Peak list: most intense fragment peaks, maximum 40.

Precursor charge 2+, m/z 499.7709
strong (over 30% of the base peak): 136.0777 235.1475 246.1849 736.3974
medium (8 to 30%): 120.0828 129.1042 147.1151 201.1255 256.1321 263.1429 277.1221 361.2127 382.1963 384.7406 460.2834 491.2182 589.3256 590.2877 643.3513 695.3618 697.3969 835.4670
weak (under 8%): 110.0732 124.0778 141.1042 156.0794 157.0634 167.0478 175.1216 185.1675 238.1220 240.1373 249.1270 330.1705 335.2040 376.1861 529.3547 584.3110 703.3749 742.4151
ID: YVFEVDVK
ID confidence: 99%
Modifications: none
Elemental formula: C48H71N9O14
Mass error: +15.2 ppm
Backbone bonds with an ion: 7 of 7
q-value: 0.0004
Protein: Large ribosomal subunit protein uL23 (rplW, A0A1D2LV84)
Taxon: Brochothrix thermosphacta
Neutral mass: 997.527 Da
Stretches of unproven order: none
Peak assignments:
* 147.1151 = y1
* 246.1849 = y2
* 361.2127 = y3
* 460.2834 = y4
* 589.3256 = y5
* 736.3974 = y6
* 835.4670 = y7
* 263.1429 = b2
* 129.1042 = y1-H2O
* 235.1475 = a2
* 249.1270 = internal FE-CO
* 277.1221 = internal FE
* 491.2182 = internal FEVD
* 120.0828 = immonium F
* 136.0777 = immonium Y

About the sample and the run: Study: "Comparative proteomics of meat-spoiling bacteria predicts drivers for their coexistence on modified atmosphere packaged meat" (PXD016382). Sample details: material: bacterial cells; medium: meat simulation medium; time: exponential growth phase. Proteins were proteolysed with trypsin. Spectra were acquired by HCD fragmentation; the instrument was Q Exactive HF-X.